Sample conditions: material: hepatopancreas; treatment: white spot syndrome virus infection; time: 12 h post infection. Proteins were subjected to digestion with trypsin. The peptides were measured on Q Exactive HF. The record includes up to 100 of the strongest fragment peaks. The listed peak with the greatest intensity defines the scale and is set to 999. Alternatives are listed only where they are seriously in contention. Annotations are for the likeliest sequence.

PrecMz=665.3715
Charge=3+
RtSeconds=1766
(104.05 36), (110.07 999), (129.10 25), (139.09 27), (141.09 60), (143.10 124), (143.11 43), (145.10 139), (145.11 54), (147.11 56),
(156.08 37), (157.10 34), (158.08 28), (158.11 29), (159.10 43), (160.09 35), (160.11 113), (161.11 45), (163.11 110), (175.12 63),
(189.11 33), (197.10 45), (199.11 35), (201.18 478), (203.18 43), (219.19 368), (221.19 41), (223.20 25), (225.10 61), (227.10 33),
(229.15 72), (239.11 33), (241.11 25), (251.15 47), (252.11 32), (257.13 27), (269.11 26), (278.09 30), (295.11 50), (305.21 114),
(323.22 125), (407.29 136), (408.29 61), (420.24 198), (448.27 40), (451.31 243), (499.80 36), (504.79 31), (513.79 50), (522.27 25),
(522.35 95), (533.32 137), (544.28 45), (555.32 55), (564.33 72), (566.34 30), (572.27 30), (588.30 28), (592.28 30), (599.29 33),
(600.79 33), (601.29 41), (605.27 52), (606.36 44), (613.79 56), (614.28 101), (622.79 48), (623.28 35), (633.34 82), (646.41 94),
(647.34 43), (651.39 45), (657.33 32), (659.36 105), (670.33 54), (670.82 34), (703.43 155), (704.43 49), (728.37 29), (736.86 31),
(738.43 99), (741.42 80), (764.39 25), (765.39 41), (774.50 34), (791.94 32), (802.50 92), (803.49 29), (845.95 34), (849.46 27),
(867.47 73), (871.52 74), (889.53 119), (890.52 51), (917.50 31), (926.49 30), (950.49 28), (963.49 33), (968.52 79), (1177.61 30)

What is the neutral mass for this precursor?
1993.093 Da, where the mass equals 3 times (m/z − 1.00728).

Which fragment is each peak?
- Imm-H, 110.07
- y1, 451.31
- b1, 420.24
- b4, 703.43
- b2, 533.32
- b6, 889.53
- whole tag, 305.21
- prec-18^3, 659.36
- y4, 738.43
- y2, 522.35
- b3, 646.41
- b5, 802.50
- y6, 968.52
- b6-18, 871.52
- y5, 867.47
- b8^2, 564.33
- internal SH, 225.10
- b8-18^2, 555.32
- b7^2, 513.79
- internal SH-28, 197.10
- y7-18^2, 544.28
- y3, 651.39
- a5, 774.50
- internal GV, 157.10
- internal HT, 239.11
- b7-18^2, 504.79
- b11-17^2, 728.37
- y8-17^2, 588.30
- y6-18, 950.49
- y5-18, 849.46
- internal GV-28, 129.10

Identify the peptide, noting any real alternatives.
(+304.21)-N(+0.98)LIGVSHTESEAK(+304.21) (near certain)

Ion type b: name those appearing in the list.
b1, b2, b3, b4, b5, b6, b7 and b8.